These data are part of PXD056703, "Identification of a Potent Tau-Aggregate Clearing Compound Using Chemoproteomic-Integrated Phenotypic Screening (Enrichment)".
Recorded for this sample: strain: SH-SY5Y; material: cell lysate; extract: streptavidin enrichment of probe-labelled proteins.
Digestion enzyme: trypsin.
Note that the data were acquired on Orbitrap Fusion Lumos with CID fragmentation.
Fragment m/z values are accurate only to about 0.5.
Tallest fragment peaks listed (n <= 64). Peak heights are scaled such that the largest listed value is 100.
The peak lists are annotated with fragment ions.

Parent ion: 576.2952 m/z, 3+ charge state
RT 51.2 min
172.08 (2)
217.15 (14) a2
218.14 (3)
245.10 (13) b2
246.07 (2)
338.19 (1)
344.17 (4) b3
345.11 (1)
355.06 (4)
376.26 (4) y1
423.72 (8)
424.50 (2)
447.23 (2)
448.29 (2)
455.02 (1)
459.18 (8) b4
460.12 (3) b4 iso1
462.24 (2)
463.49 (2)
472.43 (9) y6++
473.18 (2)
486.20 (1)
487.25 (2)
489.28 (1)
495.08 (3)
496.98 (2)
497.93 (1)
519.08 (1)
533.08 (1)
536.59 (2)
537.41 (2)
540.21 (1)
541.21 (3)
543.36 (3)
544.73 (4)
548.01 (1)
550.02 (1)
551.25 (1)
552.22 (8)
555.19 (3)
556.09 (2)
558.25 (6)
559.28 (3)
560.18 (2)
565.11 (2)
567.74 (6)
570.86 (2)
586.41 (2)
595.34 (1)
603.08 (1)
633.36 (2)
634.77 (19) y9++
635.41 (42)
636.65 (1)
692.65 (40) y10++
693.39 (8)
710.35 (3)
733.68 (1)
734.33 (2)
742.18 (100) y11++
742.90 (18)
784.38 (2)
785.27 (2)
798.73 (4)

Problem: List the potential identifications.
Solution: MIVDPVEPHGEM[Oxidation]K[TMT6plex]
Confidence: confident, 98%

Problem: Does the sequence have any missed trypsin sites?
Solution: No, none.